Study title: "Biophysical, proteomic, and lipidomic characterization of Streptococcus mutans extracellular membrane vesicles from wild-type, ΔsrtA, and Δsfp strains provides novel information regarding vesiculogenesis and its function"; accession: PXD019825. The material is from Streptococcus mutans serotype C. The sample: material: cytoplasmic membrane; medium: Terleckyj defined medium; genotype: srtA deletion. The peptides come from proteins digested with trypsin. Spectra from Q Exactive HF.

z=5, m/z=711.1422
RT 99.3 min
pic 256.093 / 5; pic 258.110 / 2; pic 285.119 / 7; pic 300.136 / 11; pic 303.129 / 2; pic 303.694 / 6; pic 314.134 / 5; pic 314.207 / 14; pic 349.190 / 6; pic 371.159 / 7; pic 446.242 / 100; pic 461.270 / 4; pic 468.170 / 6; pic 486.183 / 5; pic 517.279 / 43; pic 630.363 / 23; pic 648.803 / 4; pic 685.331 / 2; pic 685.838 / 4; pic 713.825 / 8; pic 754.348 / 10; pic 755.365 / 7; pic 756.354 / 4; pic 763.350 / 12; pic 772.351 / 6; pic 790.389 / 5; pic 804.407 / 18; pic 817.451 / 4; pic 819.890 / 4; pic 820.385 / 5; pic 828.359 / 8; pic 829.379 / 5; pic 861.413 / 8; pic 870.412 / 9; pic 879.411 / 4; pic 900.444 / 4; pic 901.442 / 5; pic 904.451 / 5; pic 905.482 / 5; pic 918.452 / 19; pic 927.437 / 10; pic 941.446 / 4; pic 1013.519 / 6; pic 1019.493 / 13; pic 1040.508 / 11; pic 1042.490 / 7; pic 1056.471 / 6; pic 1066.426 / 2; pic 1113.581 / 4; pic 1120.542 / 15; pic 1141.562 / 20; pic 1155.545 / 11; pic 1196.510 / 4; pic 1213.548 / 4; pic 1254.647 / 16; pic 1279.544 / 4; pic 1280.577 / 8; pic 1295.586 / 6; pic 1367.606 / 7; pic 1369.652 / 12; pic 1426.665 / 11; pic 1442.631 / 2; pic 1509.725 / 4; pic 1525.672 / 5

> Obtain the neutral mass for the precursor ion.
3550.675 Da, from (m/z − 1.00728) × 5.

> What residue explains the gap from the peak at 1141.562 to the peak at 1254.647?
The match is leucine or isoleucine (L/I): gap 113.085, residue mass 113.084.

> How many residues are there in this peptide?
33 residues in total.

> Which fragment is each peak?
  300.14 internal APM
  303.13 internal SGAS
  314.21 b3
  349.19 y3
  446.24 y4
  461.27 b4
  517.28 y5
  630.36 y6
  685.33 b12^2
  685.84 b12^2 isotope
  755.37 b14-H2O^2
  804.41 y7
  819.89 b15-H2O^2
  820.39 b15-NH3^2
  870.41 b16-H2O^2
  879.41 b16^2
  918.45 y8
  1019.49 y9
  1042.49 b9
  1120.54 y10
  1141.56 b10
  1254.65 b11
  1280.58 y11
  1367.61 y12
  1509.73 b14-H2O

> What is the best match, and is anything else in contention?
TIVFNTNHDVLDGTETVISGASC[Carbamidomethyl]TTNC[Propionamide]LAPMAK (highly likely)

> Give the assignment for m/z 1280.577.
Peak at m/z 1280.577, assigned y11: the last 11 residues (CTTNCLAPMAK), charge 1+.

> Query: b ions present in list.
b3, b4, b9, b10, b11, b12 and b16.

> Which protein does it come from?
Glyceraldehyde-3-phosphate dehydrogenase (gapC, Q8DVV3), residues 131 to 163.

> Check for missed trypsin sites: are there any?
Zero missed sites.